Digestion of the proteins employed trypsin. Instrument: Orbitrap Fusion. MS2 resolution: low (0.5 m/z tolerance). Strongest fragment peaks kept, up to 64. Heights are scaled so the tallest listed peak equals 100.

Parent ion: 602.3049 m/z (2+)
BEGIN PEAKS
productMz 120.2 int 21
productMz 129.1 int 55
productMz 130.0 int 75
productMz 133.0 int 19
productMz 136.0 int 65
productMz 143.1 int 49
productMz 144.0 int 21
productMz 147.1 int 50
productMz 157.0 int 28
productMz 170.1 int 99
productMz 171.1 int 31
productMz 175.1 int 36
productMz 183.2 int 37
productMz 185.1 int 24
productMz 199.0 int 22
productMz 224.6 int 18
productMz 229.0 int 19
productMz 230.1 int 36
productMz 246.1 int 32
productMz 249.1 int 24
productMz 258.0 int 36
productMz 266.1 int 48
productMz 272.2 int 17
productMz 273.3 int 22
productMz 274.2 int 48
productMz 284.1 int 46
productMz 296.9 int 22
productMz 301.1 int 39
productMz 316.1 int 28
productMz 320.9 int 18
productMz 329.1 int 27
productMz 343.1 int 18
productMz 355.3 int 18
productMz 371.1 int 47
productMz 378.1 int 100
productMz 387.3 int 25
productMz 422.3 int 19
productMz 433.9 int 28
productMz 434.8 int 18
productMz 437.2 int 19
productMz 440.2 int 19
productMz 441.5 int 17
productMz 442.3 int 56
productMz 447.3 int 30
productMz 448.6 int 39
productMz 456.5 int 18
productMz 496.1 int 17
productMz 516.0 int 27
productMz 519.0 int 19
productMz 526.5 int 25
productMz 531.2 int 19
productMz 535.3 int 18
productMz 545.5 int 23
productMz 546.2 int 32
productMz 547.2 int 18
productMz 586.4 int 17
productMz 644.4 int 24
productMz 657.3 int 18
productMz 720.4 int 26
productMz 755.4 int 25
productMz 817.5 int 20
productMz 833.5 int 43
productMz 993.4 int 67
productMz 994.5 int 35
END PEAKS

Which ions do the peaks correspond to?
* 147.1 = y1
* 284.1 = y2
* 447.3 = y3
* 720.4 = y5
* 833.5 = y6
* 993.4 = y7
* 546.2 = y8++
* 371.1 = b3
* 129.1 = y1-H2O
* 266.1 = y2-H2O
* 183.2 = a2
* 343.1 = a3
* 136.0 = Y immonium
* 994.5 = y7 M+1

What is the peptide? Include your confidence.
LPC(cam)LC(cam)IYHK
Probability: 99%
Competing matches: none in contention

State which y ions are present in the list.
y1, y2, y3, y5, y6, y7 and y8.

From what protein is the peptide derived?
RING-type E3 ubiquitin transferase (Znrf2, A0ABK0LSC4), residues 274 to 282; number of other genes with the same peptide: 1.

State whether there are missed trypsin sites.
Missed sites: 0.